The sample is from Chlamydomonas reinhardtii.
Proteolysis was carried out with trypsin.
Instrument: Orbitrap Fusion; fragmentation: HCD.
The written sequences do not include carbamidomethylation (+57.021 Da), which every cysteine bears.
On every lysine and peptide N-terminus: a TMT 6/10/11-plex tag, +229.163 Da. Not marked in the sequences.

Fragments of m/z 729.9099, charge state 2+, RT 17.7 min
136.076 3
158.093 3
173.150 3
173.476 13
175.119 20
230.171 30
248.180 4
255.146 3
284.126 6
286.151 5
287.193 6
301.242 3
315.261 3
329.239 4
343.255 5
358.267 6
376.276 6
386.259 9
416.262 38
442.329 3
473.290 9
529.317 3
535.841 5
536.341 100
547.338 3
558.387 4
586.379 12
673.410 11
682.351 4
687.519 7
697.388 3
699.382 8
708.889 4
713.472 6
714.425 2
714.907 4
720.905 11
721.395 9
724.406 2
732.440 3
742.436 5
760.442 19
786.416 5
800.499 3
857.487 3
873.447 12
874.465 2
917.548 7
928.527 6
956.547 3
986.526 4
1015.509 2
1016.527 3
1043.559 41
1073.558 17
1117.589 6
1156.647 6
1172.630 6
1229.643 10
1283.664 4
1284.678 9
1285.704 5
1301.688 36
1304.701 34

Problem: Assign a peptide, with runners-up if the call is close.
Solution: GVSLSSPADLQR - near certain

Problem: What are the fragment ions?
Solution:
- y1 +R, 175.119
- y3 +LQ, 416.262
- y6 +PAD, 699.382
- y7 +S, 786.416
- y8 +S, 873.447
- y9 +L, 986.526
- y10 +S, 1073.558
- y11 +V, 1172.630
- b1 +G, 287.193
- b2 +V, 386.259
- b3 +S, 473.290
- b4 +L, 586.379
- b5 +S, 673.410
- b6 +S, 760.442
- b7 +P, 857.487
- b8 +A, 928.527
- b9 +D, 1043.559
- b10 +L, 1156.647
- y1-NH3, 158.093
- y2-NH3, 286.151
- y6-NH3, 682.351
- b6-H2O, 742.436
- a2, 358.267
- p-H2O^2+, 720.905
- p-NH3^2+, 721.395
- int PAD, 284.126
- tag ion, 230.171